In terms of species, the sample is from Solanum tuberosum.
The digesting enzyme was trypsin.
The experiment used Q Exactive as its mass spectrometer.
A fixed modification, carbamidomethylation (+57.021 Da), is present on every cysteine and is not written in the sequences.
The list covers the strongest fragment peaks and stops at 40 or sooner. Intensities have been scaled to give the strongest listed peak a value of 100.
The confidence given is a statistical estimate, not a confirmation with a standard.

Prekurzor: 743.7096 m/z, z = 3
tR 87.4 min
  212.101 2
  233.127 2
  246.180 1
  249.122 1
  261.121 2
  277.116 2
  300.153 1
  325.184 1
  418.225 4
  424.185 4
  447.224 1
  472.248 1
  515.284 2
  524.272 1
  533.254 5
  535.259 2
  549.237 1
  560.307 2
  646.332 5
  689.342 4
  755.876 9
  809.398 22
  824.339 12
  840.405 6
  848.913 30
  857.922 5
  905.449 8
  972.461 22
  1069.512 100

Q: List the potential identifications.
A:
1. FELGLEFPNLPYYIDGDVK	confident

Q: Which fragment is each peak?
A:
m/z 212.10: internal-PN
m/z 233.13: internal-PY-CO
m/z 246.18: y2
m/z 249.12: a2
m/z 261.12: internal-PY
m/z 277.12: b2
m/z 300.15: internal-ELG
m/z 325.18: internal-PNL
m/z 418.23: y4
m/z 424.19: internal-PYY
m/z 447.22: b4
m/z 533.25: y5
m/z 535.26: y9²⁺
m/z 560.31: b5
m/z 646.33: y6
m/z 689.34: b6
m/z 809.40: y7
m/z 972.46: y8
m/z 1069.51: y9

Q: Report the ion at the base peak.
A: The signal at m/z 1069.512 corresponds to y9, namely the last 9 residues (PYYIDGDVK), charge 1+.

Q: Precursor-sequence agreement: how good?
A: The computed m/z is 743.7087; the error is therefore +1.3 ppm.

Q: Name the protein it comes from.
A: Glutathione S-transferase class-mu 26 kDa isozyme (P08515, Schistosoma japonicum), residues 46 to 64.

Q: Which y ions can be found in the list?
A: y2, y4, y5, y6, y7, y8 and y9.